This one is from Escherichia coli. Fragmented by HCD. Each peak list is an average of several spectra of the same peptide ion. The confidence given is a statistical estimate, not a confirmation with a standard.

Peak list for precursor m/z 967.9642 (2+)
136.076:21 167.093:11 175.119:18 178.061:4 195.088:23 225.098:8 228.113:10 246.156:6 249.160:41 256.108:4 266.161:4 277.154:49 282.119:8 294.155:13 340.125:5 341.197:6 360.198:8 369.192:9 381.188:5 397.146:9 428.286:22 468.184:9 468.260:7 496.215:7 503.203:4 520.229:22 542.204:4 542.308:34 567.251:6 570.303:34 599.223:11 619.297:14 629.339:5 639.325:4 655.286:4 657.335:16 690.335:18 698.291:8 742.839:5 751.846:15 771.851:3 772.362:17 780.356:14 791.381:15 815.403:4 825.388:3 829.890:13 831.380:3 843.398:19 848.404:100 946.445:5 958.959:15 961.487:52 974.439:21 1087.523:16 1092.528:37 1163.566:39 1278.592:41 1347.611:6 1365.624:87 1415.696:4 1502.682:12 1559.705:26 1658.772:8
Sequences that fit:
  YLVGHSDAMIGTAVC(cam)NAR, probability 0.99
PTMs: carbamidomethylation on C15; Calculated monoisotopic mass: 1933.9139 Da; Share of listed intensity explained: 89%; Bonds covered: 16 of 17; Protein: Cystathionine beta-lyase MetC (metC, P06721); Order not fixed by the main ion series: Y1-L2
Peak annotations:
136.076 21 imm(Y)
167.093 11 int. GH-CO
175.119 18 y1
178.061 4 ?
195.088 23 int. GH
225.098 8 int. HS
228.113 10 ?
246.156 6 y2
249.160 41 a2
256.108 4 ?
266.161 4 ?
277.154 49 b2
282.119 8 int. GHS
294.155 13 int. VGH
340.125 5 int. HSD
341.197 6 ?
360.198 8 y3
369.192 9 ?
381.188 5 int. VGHS
397.146 9 int. GHSD
428.286 22 ?
468.184 9 ?
468.260 7 ?
496.215 7 ?
503.203 4 y4-NH3
520.229 22 y4
542.204 4 ?
542.308 34 a5
567.251 6 ?
570.303 34 b5
599.223 11 ?
619.297 14 y5
629.339 5 a6
639.325 4 b6-H2O
655.286 4 ?
657.335 16 b6
690.335 18 y6
698.291 8 ?
742.839 5 y14-H2O^2
751.846 15 y14^2
771.851 3 ?
772.362 17 b7
780.356 14 y15^2
791.381 15 y7
815.403 4 a8
825.388 3 b8-H2O
829.890 13 y16^2
831.380 3 y8-NH3
843.398 19 b8
848.404 100 y8
946.445 5 a9
958.959 15 prec-H2O^2
961.487 52 y9
974.439 21 b9
1087.523 16 b10
1092.528 37 y10
1163.566 39 y11
1278.592 41 y12
1347.611 6 y13-H2O
1365.624 87 y13
1415.696 4 b14
1502.682 12 y14
1559.705 26 y15
1658.772 8 y16